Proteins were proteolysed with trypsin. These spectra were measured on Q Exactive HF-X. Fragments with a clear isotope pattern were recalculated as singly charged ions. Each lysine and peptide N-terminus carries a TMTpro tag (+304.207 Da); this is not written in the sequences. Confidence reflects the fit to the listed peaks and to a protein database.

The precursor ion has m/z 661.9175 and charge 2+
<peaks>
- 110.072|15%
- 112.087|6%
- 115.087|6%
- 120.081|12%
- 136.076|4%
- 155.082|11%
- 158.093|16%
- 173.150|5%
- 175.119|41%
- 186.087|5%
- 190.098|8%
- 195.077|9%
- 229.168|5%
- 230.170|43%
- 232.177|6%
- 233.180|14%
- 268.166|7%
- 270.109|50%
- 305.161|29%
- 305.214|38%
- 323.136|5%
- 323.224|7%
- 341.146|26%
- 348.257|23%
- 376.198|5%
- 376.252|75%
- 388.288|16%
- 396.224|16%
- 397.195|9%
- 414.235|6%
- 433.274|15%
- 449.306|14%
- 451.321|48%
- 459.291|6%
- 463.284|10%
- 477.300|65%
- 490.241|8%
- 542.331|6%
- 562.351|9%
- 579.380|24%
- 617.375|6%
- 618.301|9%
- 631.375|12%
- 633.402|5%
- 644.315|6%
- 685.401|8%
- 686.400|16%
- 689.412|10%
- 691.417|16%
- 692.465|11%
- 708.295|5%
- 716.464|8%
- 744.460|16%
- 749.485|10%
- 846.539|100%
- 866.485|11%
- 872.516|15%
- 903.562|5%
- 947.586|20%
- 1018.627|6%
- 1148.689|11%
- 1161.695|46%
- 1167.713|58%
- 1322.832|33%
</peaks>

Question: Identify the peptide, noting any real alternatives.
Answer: ATPGLQK
Confidence: confident, 99%

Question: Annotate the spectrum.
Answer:
846.539: y5+
376.252: b1+
477.300: b2+
451.321: y1+
305.214: intact tag
1322.832: precursor+
579.380: y2+
348.257: a1+
947.586: y6+
396.224: PGLQ internal
744.460: b5+
872.516: b6+
449.306: a2+
631.375: b4+
692.465: y3+
749.485: y4+
562.351: y2-NH3+
716.464: a5+
268.166: PGL internal
459.291: b2-H2O+

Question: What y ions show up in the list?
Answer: y1, y2, y3, y4, y5 and y6.

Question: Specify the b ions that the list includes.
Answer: b1, b2, b4, b5 and b6.

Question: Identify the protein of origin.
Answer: Nuclear pore complex protein Nup107 (NUP107, P57740), residues 195 to 201.